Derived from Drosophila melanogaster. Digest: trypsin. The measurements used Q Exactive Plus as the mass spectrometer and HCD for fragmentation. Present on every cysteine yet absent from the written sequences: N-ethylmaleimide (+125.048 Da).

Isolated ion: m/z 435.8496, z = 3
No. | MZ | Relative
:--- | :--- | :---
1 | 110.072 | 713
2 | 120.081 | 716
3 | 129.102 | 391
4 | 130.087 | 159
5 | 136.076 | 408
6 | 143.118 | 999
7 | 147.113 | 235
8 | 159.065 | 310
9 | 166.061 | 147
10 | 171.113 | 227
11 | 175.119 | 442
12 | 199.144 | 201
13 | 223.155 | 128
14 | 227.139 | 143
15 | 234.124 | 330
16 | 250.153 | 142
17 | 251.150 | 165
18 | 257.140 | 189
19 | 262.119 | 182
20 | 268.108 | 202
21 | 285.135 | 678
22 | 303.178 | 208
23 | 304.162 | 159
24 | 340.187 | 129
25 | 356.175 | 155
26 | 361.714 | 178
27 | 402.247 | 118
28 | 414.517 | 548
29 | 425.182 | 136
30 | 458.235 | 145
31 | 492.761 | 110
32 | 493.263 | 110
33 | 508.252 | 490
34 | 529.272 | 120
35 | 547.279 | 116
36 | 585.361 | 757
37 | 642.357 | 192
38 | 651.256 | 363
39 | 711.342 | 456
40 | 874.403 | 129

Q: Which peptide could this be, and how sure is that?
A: HIDCGM[Oxidation]GFER 0.99

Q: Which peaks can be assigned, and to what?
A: 110.072 (H immonium) | 120.081 (F immonium) | 175.119 (y1) | 223.155 (a2) | 251.150 (b2) | 304.162 (y2) | 414.517 (prec-CH4SO+++) | 508.252 (y4) | 651.256 (b5)

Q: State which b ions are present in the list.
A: b2 and b5.

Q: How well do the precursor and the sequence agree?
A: Error -0.6 ppm vs. calculated m/z 435.8499.